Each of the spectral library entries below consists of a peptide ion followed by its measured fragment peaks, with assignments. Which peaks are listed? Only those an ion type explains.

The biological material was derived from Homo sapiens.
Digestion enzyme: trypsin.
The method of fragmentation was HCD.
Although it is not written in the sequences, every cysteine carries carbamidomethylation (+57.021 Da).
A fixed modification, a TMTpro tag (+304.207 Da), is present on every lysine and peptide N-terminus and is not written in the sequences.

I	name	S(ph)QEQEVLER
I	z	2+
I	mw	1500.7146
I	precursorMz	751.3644
M/Z  Intensity  annotation
158.092  2  y1-NH3
175.119  14  y1
240.097  2  internal QE-H2O
243.133  2  internal LE
258.108  3  internal QE
287.134  2  y2-NH3
304.161  2  y2
305.213  2  whole tag
400.218  2  y3-NH3
417.244  3  y3
502.293  2  b2-H3PO4
516.312  6  y4
631.335  3  b3-H3PO4
645.355  2  y5
702.374  100  precursor-H3PO4++
742.356  1  precursor-H2O++
755.402  1  y6-H2O
756.385  1  y6-NH3
759.395  2  b4-H3PO4
773.413  5  y6
888.435  4  b5-H3PO4
902.454  2  y7
986.410  2  b5
987.504  3  b6-H3PO4
1030.513  4  y8
1100.594  2  b7-H3PO4
1229.636  2  b8-H3PO4
Match probability: 99%

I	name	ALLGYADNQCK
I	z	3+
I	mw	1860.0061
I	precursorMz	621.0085
M/Z  Intensity  annotation
136.075  100  immonium Y
187.071  3  internal AD
193.097  12  internal GY-CO
199.180  3  internal LL-CO
207.112  2  internal YA-CO
221.092  4  internal GY
227.175  2  internal LL
230.077  5  internal DN
235.107  2  internal YA
243.108  3  internal NQ
292.129  2  internal GYA
301.114  2  internal ADN
305.213  18  whole tag
306.179  3  y2++
348.255  7  a1
350.134  2  internal YAD
358.135  2  internal DNQ
376.250  33  b1
407.155  2  internal GYAD
451.318  59  y1
461.340  4  a2
489.334  53  b2
574.423  3  a3
594.323  3  y2-NH3
602.418  33  b3
611.349  41  y2
659.439  89  b4
722.381  8  y3-NH3
739.405  4  y3
794.508  12  a5
822.502  25  b5
836.424  2  y4-NH3
853.450  3  y4
865.544  2  a6
893.539  8  b6
951.450  4  y5-NH3
968.475  3  y5
1008.566  10  b7
1122.609  4  b8
Match probability: 99%

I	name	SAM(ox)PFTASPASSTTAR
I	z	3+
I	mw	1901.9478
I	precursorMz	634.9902
M/Z  Intensity  annotation
120.080  4  immonium F
141.102  8  internal PA-CO
145.097  3  internal TA-CO
157.097  3  internal SP-CO
158.092  4  y1-NH3
159.076  2  internal AS
167.081  2  internal SP-H2O
169.097  7  internal PA
173.092  3  internal TA
175.119  16  y1
185.092  4  internal SP
217.133  39  internal PF-CO
229.129  2  y2-NH3
238.118  5  internal ASP-H2O
245.128  6  internal PF
246.155  2  y2
249.123  3  internal FT
256.129  7  internal ASP
260.123  2  internal TAS
305.214  4  whole tag
328.165  17  internal PFT-H2O
330.176  2  y3-NH3
343.160  2  internal SPAS
346.175  7  internal PFT
347.203  2  y3
364.251  2  a1
392.245  12  b1
395.706  5  y8++
435.287  6  a2
439.221  2  y9++
445.271  4  b2-H2O
448.250  2  y4
463.282  65  b2
535.281  4  y5
546.319  26  b3-CH4SO
592.306  3  b3-H2O
610.317  100  b3
622.313  14  y6
693.350  17  y7
772.390  4  y8-H2O
773.373  3  y8-NH3
790.402  59  y8
826.442  2  a5
854.436  4  b5
859.424  2  y9-H2O
877.434  24  y9
930.462  2  y10-H2O
948.471  27  y10
1031.507  4  y11-H2O
1049.517  28  y11
1196.587  2  y12
1275.628  2  y13-H2O
1293.642  3  y13
Match probability: 99%

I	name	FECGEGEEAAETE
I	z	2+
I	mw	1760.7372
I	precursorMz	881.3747
M/Z  Intensity  annotation
120.080  6  immonium F
143.081  8  internal AA
148.060  46  y1
159.076  10  internal GE-CO
173.092  5  internal EA-CO
187.071  51  internal GE
201.087  24  internal EA
231.097  26  y2-H2O
241.081  17  internal EE-H2O
244.092  14  internal GEG
249.108  49  y2
259.092  13  internal EE
272.124  6  internal EAA
284.123  6  internal AET-H2O
298.103  13  internal EGE-H2O
302.134  5  internal AET
305.213  15  whole tag
316.113  17  internal EGE
330.129  5  internal EEA
360.140  9  y3-H2O
424.288  8  a1
452.281  35  b1
553.330  6  a2
581.324  37  b2
713.358  15  a3
723.343  6  b3-H2O
741.354  48  b3
798.376  39  b4
899.423  18  a5
927.417  100  b5
984.438  41  b6
1085.483  9  a7
1095.470  4  b7-H2O
1113.481  42  b7
1214.533  7  a8
1242.523  36  b8
1313.559  25  b9
1384.597  15  b10
1513.643  5  b11
Match probability: 99%